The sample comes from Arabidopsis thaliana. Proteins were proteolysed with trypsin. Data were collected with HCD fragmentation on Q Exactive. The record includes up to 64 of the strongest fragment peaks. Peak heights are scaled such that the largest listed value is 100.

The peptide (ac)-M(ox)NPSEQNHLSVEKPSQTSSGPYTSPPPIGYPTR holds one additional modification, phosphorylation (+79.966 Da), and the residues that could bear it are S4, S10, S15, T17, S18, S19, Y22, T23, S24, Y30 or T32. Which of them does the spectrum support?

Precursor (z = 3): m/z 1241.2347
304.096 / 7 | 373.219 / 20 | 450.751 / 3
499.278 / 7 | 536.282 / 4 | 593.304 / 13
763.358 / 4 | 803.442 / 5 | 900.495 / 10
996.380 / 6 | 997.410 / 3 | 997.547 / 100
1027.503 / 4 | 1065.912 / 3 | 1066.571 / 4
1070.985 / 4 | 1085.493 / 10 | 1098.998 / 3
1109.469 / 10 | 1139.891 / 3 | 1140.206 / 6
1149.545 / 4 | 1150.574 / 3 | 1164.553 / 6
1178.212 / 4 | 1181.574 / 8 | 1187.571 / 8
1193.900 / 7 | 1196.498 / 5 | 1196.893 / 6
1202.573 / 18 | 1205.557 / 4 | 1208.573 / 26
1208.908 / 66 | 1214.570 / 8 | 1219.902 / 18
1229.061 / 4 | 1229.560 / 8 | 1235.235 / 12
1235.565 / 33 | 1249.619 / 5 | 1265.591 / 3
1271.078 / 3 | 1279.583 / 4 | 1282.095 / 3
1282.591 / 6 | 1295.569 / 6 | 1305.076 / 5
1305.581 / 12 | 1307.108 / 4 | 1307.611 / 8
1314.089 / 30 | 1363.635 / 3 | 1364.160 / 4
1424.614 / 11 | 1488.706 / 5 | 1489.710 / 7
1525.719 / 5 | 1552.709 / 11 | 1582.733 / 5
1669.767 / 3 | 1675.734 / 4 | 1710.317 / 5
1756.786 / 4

The site that agrees with y10 at 1164.553 and b23²⁺ at 1279.583 is S24 and not T23. The ion evidence from y10 at 1164.553, b22²⁺ at 1229.061 and b23²⁺ at 1279.583 matches a modified S24 and not a modification on Y22. Placement on S24 fits y10 at 1164.553, y13 at 1525.719 and y14 at 1582.733; placement on S19 does not. The location is S24: (ac)-M(ox)NPSEQNHLSVEKPSQTSSGPYTS(ph)PPPIGYPTR.

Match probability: 0.99
Assigned peaks: 304.096 is b2, 373.219 is y3, 450.751 is y8²⁺, 499.278 is y9²⁺, 536.282 is y4, 593.304 is y5, 763.358 is y13²⁺, 803.442 is y7, 900.495 is y8, 996.380 is b8, 997.547 is y9, 1066.571 is y10-H3PO4, 1085.493 is y20²⁺, 1098.998 is b20²⁺, 1109.469 is b9, 1140.206 is y31³⁺, 1149.545 is y21²⁺, 1164.553 is y10, 1178.212 is y32³⁺, 1196.498 is b10, 1205.557 is y22-NH3²⁺, 1208.573 is parent-H3PO4³⁺, 1208.908 is parent-H3PO4³⁺ iso1, 1219.902 is parent-CH4SO³⁺, 1229.061 is b22²⁺, 1229.560 is b22²⁺ iso1, 1235.235 is parent-H2O³⁺, 1235.565 is parent-NH3³⁺, 1265.591 is y11, 1271.078 is b23-NH3²⁺, 1279.583 is b23²⁺, 1295.569 is b11, 1307.108 is y24²⁺, 1307.611 is y24²⁺ iso1, 1314.089 is b24-H3PO4²⁺, 1424.614 is b12, 1488.706 is b13-CH4SO, 1489.710 is b13-CH4SO iso1, 1525.719 is y13, 1552.709 is b13, 1582.733 is y14, 1669.767 is y15, 1756.786 is y16